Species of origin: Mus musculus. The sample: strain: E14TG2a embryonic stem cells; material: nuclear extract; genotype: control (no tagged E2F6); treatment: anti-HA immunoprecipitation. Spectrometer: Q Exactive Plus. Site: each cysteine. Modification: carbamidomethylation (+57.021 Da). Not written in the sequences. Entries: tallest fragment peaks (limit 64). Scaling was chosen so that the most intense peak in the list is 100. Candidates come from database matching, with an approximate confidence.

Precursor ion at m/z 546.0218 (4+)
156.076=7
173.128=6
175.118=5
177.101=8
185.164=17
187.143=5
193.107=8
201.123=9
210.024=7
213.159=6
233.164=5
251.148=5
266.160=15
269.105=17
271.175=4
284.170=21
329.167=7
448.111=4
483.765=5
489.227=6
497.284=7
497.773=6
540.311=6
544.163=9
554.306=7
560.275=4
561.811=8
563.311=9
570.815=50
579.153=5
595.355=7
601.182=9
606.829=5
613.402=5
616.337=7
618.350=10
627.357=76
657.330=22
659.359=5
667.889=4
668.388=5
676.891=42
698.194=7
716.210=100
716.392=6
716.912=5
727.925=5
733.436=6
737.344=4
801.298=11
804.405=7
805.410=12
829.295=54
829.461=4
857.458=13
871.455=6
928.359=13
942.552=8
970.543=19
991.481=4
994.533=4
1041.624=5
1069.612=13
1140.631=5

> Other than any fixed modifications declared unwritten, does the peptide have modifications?
No modifications to list.

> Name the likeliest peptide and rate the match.
1. HMCDGDIVIFNRQPTLHK 0.99

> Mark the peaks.
185.16,int. IV-CO
213.16,int. IV
251.15,int. LH
266.16,y2-H2O
269.11,b2
284.17,y2
448.11,int. CDGD
497.28,y8^2
544.16,b4
561.81,y9-H2O^2
570.82,y9^2
595.36,y5
601.18,b5
618.35,y10-H2O^2
627.36,y10^2
667.89,y11-H2O^2
668.39,y11-H2O^2 13C
676.89,y11^2
698.19,b6-H2O
716.21,b6
733.44,y12^2
801.30,a7
829.30,b7
928.36,b8
1140.63,y9

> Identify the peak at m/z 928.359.
m/z 928.359: b8, the first 8 residues (HMCDGDIV), charge 1+.

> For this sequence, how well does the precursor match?
Since the calculated m/z is 546.0228, the error works out to -1.7 ppm.